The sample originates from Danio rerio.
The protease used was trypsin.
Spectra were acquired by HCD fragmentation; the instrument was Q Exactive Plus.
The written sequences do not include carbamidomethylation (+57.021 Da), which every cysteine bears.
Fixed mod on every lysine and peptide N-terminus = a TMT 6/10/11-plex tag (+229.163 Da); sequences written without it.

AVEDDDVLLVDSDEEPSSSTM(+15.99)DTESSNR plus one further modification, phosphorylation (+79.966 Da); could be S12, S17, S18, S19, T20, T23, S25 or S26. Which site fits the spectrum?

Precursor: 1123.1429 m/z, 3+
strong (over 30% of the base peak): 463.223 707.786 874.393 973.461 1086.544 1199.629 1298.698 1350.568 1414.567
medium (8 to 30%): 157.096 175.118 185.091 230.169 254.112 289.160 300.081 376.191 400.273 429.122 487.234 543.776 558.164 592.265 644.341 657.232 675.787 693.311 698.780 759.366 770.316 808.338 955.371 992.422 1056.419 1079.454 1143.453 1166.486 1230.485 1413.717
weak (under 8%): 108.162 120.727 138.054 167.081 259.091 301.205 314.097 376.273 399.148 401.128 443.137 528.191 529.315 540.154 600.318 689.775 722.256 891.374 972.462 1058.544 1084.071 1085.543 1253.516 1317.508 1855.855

S12 carries the modification: AVEDDDVLLVDS(+79.97)DEEPSSSTM(+15.99)DTESSNR. y13^2+ at 707.786, y12 at 1317.508 and y13 at 1414.567 can be matched with the modification on S12, but not with it on S17. The ion evidence from y13^2+ at 707.786, y11 at 1230.485 and y13 at 1414.567 matches a modified S12 and not a modification on S18. When tested against y13^2+ at 707.786, y10 at 1143.453 and y13 at 1414.567, the placement at S12 holds and the placement at S19 does not.

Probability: 0.99
Assigned peaks:
int PS-CO 157.096
int PS-H2O 167.081
y1 175.118
int PS 185.091
tag ion 230.169
int EE 259.091
y2 289.160
b1 301.205
y3 376.191
b2 400.273
y4 463.223
b3 529.315
y5 592.265
b4 644.341
y13-CH4SO^2+ 675.787
y6 693.311
y13-H2O^2+ 698.780
y13^2+ 707.786
b5 759.366
y7 808.338
b6 874.393
y8-CH4SO 891.374
y8 955.371
b7 973.461
y9-CH4SO 992.422
y9 1056.419
a8 1058.544
y10-CH4SO 1079.454
b8 1086.544
y10 1143.453
y11-CH4SO 1166.486
b9 1199.629
y11 1230.485
y12-CH4SO 1253.516
b10 1298.698
y12 1317.508
y13-CH4SO 1350.568
b11 1413.717
y13 1414.567
b15-H3PO4 1855.855